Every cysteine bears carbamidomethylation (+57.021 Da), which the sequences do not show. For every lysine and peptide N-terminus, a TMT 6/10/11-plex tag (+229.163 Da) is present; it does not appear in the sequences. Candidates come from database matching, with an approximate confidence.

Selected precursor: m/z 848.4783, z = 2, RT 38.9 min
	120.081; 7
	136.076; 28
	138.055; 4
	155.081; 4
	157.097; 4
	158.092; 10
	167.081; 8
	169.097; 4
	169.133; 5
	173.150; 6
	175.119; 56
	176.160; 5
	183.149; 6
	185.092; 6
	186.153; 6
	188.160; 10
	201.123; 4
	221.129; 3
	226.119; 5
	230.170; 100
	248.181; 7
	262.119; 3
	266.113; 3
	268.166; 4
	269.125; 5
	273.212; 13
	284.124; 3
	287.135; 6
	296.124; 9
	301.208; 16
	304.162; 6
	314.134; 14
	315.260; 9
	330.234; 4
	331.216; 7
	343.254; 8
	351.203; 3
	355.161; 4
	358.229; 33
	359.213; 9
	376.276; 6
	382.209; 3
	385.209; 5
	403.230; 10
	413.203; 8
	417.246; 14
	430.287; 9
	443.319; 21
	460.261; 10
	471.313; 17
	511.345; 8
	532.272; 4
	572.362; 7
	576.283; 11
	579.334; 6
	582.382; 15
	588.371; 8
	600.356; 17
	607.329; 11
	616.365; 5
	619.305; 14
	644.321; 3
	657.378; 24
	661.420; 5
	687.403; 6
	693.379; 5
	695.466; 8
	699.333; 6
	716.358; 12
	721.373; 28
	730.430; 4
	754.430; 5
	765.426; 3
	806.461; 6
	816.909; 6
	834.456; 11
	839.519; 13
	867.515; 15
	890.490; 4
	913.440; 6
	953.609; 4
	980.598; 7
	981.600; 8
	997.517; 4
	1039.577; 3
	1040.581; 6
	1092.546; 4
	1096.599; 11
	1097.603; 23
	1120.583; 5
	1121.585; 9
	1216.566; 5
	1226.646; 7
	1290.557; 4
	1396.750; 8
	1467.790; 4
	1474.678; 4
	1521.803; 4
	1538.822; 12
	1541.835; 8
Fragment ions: 175.119 y1 +R; 304.162 y2 +E; 403.230 y3 +V; 532.272 y4 +E; 619.305 y5 +S; 716.358 y6 +P; 1039.577 y9 +PLL; 1096.599 y10 +G; 301.208 b1 +A; 358.229 b2 +G; 471.313 b3 +I; 600.356 b4 +E; 657.378 b5 +G; 754.430 b6 +P; 867.515 b7 +L; 980.598 b8 +L; 158.092 y1-NH3; 287.135 y2-NH3; 699.333 y6-NH3; 273.212 a1; 330.234 a2; 443.319 a3; 572.362 a4; 839.519 a7; 266.113 internal EGP-H2O; 268.166 internal GPL; 284.124 internal EGP; 296.124 internal PSE-H2O; 314.134 internal PSE; 413.203 internal PSEV; 230.170 intact tag; 981.600 b8+i
Peptide: AGIEGPLLPSEVER (high)
Molecular formula: C72[13C]4H127N18[15N]O24; Theoretical neutral mass: 1694.9406 Da; Intensity explained: 50%; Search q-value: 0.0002; Taxon: Rattus norvegicus; Measured neutral mass: 1694.942 Da; Order taken from the database: none

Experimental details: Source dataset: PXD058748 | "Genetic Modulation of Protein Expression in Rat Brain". Derived from Rattus norvegicus. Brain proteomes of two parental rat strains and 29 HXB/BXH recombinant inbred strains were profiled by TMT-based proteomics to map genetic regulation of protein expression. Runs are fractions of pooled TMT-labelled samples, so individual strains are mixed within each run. Conditions of this sample: material: whole brain. The peptides result from digestion with trypsin. Instrument used: Orbitrap Fusion. Fragmentation used: HCD.